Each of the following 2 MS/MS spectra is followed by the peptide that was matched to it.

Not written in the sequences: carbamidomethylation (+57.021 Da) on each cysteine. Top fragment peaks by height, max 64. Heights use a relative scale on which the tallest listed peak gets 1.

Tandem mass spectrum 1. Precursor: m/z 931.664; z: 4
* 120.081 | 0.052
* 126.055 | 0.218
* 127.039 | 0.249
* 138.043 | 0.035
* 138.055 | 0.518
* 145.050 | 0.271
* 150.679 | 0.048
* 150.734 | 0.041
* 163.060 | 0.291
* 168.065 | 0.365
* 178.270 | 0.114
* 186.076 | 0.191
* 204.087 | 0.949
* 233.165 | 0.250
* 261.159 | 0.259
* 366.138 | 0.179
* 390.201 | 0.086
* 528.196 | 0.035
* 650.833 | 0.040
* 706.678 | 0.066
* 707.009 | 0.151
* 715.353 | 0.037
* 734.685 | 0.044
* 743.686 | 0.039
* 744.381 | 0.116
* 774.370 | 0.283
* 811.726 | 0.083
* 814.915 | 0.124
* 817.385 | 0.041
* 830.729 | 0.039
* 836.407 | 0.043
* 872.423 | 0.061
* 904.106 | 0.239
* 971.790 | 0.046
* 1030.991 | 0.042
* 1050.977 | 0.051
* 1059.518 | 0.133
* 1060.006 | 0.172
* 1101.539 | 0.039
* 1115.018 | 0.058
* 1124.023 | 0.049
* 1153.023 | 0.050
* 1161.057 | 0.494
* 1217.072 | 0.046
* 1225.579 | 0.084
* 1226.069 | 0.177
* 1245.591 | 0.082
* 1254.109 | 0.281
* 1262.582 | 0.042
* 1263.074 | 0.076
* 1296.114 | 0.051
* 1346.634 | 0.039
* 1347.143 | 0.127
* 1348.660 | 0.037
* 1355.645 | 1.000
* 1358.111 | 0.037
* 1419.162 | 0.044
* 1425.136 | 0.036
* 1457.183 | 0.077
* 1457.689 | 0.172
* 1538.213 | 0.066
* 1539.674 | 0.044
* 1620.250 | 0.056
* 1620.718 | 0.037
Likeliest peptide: FLEPYN(HexNAc2Hex5)DSIQAQKNDVCRPGR
Confidence: 0.90
Calculated mass: 3722.6252 Da | Cleavages seen: 7 of 20
Fragment ions:
* 120.081 | 0.052 = immonium F
* 126.055 | 0.218 = ?
* 127.039 | 0.249 = ?
* 138.043 | 0.035 = ?
* 138.055 | 0.518 = ox HexNAc fragment
* 145.050 | 0.271 = ?
* 150.679 | 0.048 = ?
* 150.734 | 0.041 = ?
* 163.060 | 0.291 = ?
* 168.065 | 0.365 = ox HexNAc-2H2O
* 178.270 | 0.114 = ?
* 186.076 | 0.191 = ox HexNAc-H2O
* 204.087 | 0.949 = ox HexNAc
* 233.165 | 0.250 = a_2
* 261.159 | 0.259 = b_2
* 366.138 | 0.179 = ox HexHexNAc
* 390.201 | 0.086 = b_3
* 528.196 | 0.035 = ox Hex2HexNAc
* 650.833 | 0.040 = y_11(2+)
* 706.678 | 0.066 = y_18(3+)
* 707.009 | 0.151 = y_18(3+) isotope
* 715.353 | 0.037 = ?
* 734.685 | 0.044 = ?
* 743.686 | 0.039 = ?
* 744.381 | 0.116 = y_6
* 774.370 | 0.283 = ?
* 811.726 | 0.083 = ?
* 814.915 | 0.124 = y_14(2+)
* 817.385 | 0.041 = ?
* 830.729 | 0.039 = ?
* 836.407 | 0.043 = Y0(3+)
* 872.423 | 0.061 = y_15(2+)
* 904.106 | 0.239 = Y1(3+)
* 971.790 | 0.046 = Y2(3+)
* 1030.991 | 0.042 = ?
* 1050.977 | 0.051 = y_18-NH3(2+)
* 1059.518 | 0.133 = y_18(2+)
* 1060.006 | 0.172 = ?
* 1101.539 | 0.039 = y_9
* 1115.018 | 0.058 = y_19-H2O(2+)
* 1124.023 | 0.049 = y_19(2+)
* 1153.023 | 0.050 = ?
* 1161.057 | 0.494 = ?
* 1217.072 | 0.046 = ?
* 1225.579 | 0.084 = ?
* 1226.069 | 0.177 = ?
* 1245.591 | 0.082 = ?
* 1254.109 | 0.281 = Y0(2+)
* 1262.582 | 0.042 = ?
* 1263.074 | 0.076 = ?
* 1296.114 | 0.051 = ?
* 1346.634 | 0.039 = ?
* 1347.143 | 0.127 = ?
* 1348.660 | 0.037 = ?
* 1355.645 | 1.000 = Y1(2+)
* 1358.111 | 0.037 = ?
* 1419.162 | 0.044 = ?
* 1425.136 | 0.036 = ?
* 1457.183 | 0.077 = Y2(2+)
* 1457.689 | 0.172 = Y2(2+) isotope
* 1538.213 | 0.066 = Y3(2+)
* 1539.674 | 0.044 = ?
* 1620.250 | 0.056 = ?
* 1620.718 | 0.037 = ?

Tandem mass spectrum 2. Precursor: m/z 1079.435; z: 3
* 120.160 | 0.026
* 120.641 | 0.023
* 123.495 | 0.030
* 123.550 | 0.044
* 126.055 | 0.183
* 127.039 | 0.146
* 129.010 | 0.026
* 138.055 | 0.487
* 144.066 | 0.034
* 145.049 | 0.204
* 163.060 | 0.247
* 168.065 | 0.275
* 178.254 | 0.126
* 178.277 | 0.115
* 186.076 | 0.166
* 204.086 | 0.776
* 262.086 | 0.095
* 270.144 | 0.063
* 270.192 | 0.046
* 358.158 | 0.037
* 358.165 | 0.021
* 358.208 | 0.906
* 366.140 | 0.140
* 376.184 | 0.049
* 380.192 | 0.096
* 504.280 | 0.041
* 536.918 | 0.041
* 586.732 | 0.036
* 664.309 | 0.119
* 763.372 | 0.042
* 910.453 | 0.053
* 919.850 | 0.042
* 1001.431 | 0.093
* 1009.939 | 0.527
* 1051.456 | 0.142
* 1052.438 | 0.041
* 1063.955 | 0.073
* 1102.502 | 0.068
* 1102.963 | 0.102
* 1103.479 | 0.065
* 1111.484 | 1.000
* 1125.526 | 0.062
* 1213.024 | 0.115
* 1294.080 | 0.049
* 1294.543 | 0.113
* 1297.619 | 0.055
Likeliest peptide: TCVSN(HexNAc2Hex5)CTASQFVCKNDK with an M+1 precursor
Confidence: 0.90
Calculated mass: 3234.2884 Da | Cleavages seen: 8 of 16
Fragment ions:
* 120.160 | 0.026 = ?
* 120.641 | 0.023 = ?
* 123.495 | 0.030 = ?
* 123.550 | 0.044 = ?
* 126.055 | 0.183 = ?
* 127.039 | 0.146 = ?
* 129.010 | 0.026 = ?
* 138.055 | 0.487 = ox HexNAc fragment
* 144.066 | 0.034 = ox HexNAc fragment
* 145.049 | 0.204 = ?
* 163.060 | 0.247 = ?
* 168.065 | 0.275 = ox HexNAc-2H2O
* 178.254 | 0.126 = ?
* 178.277 | 0.115 = ?
* 186.076 | 0.166 = ox HexNAc-H2O
* 204.086 | 0.776 = ox HexNAc
* 262.086 | 0.095 = b_2
* 270.144 | 0.063 = ?
* 270.192 | 0.046 = ?
* 358.158 | 0.037 = ?
* 358.165 | 0.021 = y_3-H2O
* 358.208 | 0.906 = ?
* 366.140 | 0.140 = ox HexHexNAc
* 376.184 | 0.049 = y_3
* 380.192 | 0.096 = ?
* 504.280 | 0.041 = y_4
* 536.918 | 0.041 = ?
* 586.732 | 0.036 = ?
* 664.309 | 0.119 = y_5
* 763.372 | 0.042 = y_6
* 910.453 | 0.053 = y_7
* 919.850 | 0.042 = ?
* 1001.431 | 0.093 = ?
* 1009.939 | 0.527 = Y0(2+)
* 1051.456 | 0.142 = ?
* 1052.438 | 0.041 = ?
* 1063.955 | 0.073 = ?
* 1102.502 | 0.068 = ?
* 1102.963 | 0.102 = ?
* 1103.479 | 0.065 = ?
* 1111.484 | 1.000 = Y1(2+)
* 1125.526 | 0.062 = y_9
* 1213.024 | 0.115 = Y2(2+)
* 1294.080 | 0.049 = ?
* 1294.543 | 0.113 = ?
* 1297.619 | 0.055 = y_11

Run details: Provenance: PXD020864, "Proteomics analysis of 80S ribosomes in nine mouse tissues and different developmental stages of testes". Organism of origin: Mus musculus. Sample details: material: brain; time: adult; extract: 80S ribosome (monosome) proteins. The peptides result from digestion with trypsin. Note that the data were acquired on Orbitrap Fusion Lumos with HCD fragmentation.